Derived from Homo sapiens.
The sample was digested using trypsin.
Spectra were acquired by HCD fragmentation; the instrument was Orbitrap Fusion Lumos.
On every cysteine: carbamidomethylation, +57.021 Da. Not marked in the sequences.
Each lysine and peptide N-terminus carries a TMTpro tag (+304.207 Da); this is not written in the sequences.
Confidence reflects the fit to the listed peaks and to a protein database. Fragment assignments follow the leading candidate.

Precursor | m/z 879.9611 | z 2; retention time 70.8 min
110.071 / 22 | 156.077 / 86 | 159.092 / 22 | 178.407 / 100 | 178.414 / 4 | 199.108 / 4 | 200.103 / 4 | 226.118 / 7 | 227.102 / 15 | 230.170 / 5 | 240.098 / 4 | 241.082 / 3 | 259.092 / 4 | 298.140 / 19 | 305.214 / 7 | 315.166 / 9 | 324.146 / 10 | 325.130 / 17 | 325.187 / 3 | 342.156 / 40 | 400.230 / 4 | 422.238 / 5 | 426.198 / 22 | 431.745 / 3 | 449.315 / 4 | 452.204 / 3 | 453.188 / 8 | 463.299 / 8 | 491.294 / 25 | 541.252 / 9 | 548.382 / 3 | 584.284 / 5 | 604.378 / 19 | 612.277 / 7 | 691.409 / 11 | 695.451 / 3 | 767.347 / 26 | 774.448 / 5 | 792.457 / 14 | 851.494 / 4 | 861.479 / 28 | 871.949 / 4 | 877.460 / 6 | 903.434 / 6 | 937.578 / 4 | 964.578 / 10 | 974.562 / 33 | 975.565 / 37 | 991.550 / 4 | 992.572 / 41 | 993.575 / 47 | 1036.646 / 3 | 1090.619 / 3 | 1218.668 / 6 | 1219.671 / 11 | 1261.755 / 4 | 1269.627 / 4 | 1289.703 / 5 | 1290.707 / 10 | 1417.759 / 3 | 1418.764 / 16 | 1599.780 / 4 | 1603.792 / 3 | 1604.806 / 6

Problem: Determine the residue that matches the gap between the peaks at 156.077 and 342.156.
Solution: With a residue mass of 186.079, tryptophan (W) matches the gap of 186.079.

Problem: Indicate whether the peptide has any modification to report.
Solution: Modifications to report: none.

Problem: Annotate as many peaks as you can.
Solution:
156.077	y1 +H
342.156	y2 +W
541.252	y4 +AQ
767.347	y6 +PE
491.294	b1 +W
604.378	b2 +L
691.409	b3 +S
792.457	b4 +T
992.572	b6 +SI
1218.668	b8 +PE
1289.703	b9 +A
1417.759	b10 +Q
324.146	y2-H2O
452.204	y3-H2O
453.188	y3-NH3
774.448	b4-H2O
861.479	b5-H2O
974.562	b6-H2O
463.299	a1
964.578	a6
199.108	int. PE-CO
200.103	int. AQ
227.102	int. PE
298.140	int. PEA
426.198	int. PEAQ
612.277	int. PEAQW
110.071	immonium H
159.092	immonium W
305.214	tag ion
975.565	b6-H2O isotope
993.575	b6 isotope

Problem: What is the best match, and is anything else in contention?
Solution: WLSTSIPEAQWH
How sure: near certain

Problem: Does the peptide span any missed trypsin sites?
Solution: Zero missed sites.

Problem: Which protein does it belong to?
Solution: Fatty acid synthase (FASN, P49327), residues 712 to 723.